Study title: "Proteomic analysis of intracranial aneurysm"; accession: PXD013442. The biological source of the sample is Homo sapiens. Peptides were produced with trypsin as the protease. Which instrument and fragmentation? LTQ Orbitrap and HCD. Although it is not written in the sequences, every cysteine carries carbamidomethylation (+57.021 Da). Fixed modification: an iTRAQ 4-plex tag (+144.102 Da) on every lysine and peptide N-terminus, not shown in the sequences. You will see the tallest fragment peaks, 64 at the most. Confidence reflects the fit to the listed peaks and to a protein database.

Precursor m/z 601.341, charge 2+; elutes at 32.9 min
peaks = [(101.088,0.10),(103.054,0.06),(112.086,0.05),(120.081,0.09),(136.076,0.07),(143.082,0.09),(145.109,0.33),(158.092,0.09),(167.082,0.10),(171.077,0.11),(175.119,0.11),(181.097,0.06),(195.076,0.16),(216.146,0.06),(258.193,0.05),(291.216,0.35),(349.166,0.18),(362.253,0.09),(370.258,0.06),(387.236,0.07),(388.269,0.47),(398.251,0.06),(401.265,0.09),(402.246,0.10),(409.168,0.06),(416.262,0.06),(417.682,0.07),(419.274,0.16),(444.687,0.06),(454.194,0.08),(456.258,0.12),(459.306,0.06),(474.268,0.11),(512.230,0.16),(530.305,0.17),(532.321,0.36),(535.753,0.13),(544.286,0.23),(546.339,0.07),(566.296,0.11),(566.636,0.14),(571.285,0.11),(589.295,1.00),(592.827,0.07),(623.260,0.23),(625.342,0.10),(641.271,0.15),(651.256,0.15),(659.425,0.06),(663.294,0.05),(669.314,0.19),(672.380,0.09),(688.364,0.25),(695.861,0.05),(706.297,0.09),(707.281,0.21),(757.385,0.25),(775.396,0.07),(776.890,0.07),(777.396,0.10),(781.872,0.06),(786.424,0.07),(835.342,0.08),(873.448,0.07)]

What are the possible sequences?
ALSNAANLQR, high, 99%

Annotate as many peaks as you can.
immonium R-NH3 at 112.086; tag ion at 145.109; y1-NH3 at 158.092; y1 at 175.119; b1 at 216.146; a3 at 388.269; b3-H2O at 398.251; b3 at 416.262; b4 at 530.305; parent-NH3++ at 592.827; b6 at 672.380; b7 at 786.424; y8 at 873.448

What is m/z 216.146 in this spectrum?
For m/z 216.146, the assignment is b1: the first residue (A), charge 1+.

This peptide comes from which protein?
Spectrin alpha chain, erythrocytic 1 (SPTA1, P02549), residues 259 to 268.

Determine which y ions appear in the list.
y1 and y8.

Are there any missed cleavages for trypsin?
There are none.